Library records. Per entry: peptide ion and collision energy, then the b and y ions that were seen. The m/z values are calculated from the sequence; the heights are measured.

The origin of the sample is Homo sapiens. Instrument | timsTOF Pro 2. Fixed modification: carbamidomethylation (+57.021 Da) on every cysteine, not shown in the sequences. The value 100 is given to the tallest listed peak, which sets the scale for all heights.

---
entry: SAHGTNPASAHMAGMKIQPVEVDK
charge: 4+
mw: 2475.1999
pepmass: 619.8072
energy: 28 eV
Mz: [296.135, 333.154, 353.157, 361.208, 368.672, 490.251, 568.247, 581.757, 589.319, 617.275, 622.339, 645.786, 657.858, 686.372, 711.306, 723.378, 736.337, 775.354, 791.908, 814.430, 831.896, 894.406, 927.515, 954.987, 1055.609]
ab: [71, 73, 77, 51, 93, 43, 52, 64, 55, 80, 78, 90, 100, 84, 98, 78, 55, 71, 63, 25, 67, 24, 50, 94, 48]
annotation: ["b3", "b7(2+)", "b4", "y3", "b8(2+)", "y4", "b6", "b12(2+)", "y5", "b13(2+)", "y11(2+)", "b14(2+)", "y12(2+)", "y6", "b15(2+)", "y13(2+)", "b8", "b16(2+)", "y14(2+)", "y7", "b17(2+)", "b10", "y8", "y18(2+)", "y9"]

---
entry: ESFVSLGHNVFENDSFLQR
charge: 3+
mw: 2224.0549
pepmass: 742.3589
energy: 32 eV
Mz: [364.150, 416.262, 440.220, 535.767, 550.251, 563.330, 578.275, 627.809, 650.362, 684.831, 730.844, 753.360, 765.389, 781.871, 788.357, 838.413, 879.432, 881.929, 931.463, 971.458, 1004.997, 1008.474, 1048.513, 1070.526, 1155.543, 1217.595, 1346.638]
ab: [25, 23, 59, 44, 37, 31, 81, 72, 87, 81, 43, 46, 42, 33, 41, 47, 43, 35, 36, 20, 73, 58, 100, 35, 21, 26, 30]
annotation: ["b3", "y3", "y7(2+)", "b10(2+)", "b5", "y4", "y9(2+)", "y10(2+)", "y5", "y11(2+)", "b13(2+)", "y12(2+)", "y6", "y13(2+)", "b14(2+)", "y14(2+)", "y7", "y15(2+)", "y16(2+)", "b9", "y17(2+)", "y8", "y18(2+)", "b10", "y9", "b11", "b12"]

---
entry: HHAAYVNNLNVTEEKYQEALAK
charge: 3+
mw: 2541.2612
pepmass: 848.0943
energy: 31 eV
Mz: [346.162, 567.776, 580.263, 679.331, 796.876, 822.436, 907.417, 950.531, 1020.501, 1099.060, 1106.525, 1163.067, 1233.612, 1309.663]
ab: [57, 100, 24, 60, 61, 36, 59, 47, 32, 73, 38, 75, 42, 31]
annotation: ["b3", "b10(2+)", "b5", "b6", "b14(2+)", "y7", "b8", "y8", "b9", "y19(2+)", "b19(2+)", "b20(2+)", "b11", "y11"]

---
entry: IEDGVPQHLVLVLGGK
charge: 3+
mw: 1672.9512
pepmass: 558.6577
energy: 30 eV
Mz: [358.161, 374.240, 438.714, 468.305, 580.861, 586.392, 658.906, 685.461, 707.409, 716.420, 780.941, 798.545, 935.604, 1160.715, 1300.726]
ab: [58, 30, 68, 63, 100, 37, 38, 16, 34, 62, 33, 4, 23, 33, 31]
annotation: ["b3", "y4", "b8(2+)", "y9(2+)", "y11(2+)", "y6", "y13(2+)", "y7", "b13(2+)", "y14(2+)", "y15(2+)", "y8", "y9", "y11", "b12"]

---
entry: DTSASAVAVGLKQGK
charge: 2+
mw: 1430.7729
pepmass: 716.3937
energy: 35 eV
Mz: [332.193, 460.288, 462.183, 533.220, 630.393, 632.289, 703.326, 729.462, 800.499, 802.394, 899.567, 970.604, 1057.636, 1128.674, 1215.706]
ab: [80, 65, 74, 51, 63, 66, 74, 56, 86, 59, 31, 43, 100, 32, 46]
annotation: ["y3", "y4", "b5", "b6", "y6", "b7", "b8", "y7", "y8", "b9", "y9", "y10", "y11", "y12", "y13"]

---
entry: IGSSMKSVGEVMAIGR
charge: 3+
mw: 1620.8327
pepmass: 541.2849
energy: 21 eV
Mz: [345.224, 416.262, 476.217, 488.742, 538.276, 547.302, 573.819, 603.797, 639.315, 639.339, 646.370, 682.855, 726.371, 754.882, 775.413, 790.413, 832.435, 847.434, 976.477, 1018.535, 1075.545, 1277.623]
ab: [77, 100, 49, 82, 67, 56, 52, 72, 44, 60, 42, 47, 79, 27, 55, 52, 59, 35, 39, 24, 46, 53]
annotation: ["y3", "y4", "b5", "b10(2+)", "b11(2+)", "y5", "y11(2+)", "b12(2+)", "b13(2+)", "y12(2+)", "y6", "y13(2+)", "y14(2+)", "y15(2+)", "y7", "b8", "y8", "b9", "b10", "y10", "b11", "b13"]

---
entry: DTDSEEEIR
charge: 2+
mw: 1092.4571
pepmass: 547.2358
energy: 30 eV
Mz: [217.082, 288.203, 417.246, 419.141, 546.288, 675.331, 677.226, 762.363, 877.390]
ab: [50, 49, 40, 48, 79, 97, 72, 76, 100]
annotation: ["b2", "y2", "y3", "b4", "y4", "y5", "b6", "y6", "y7"]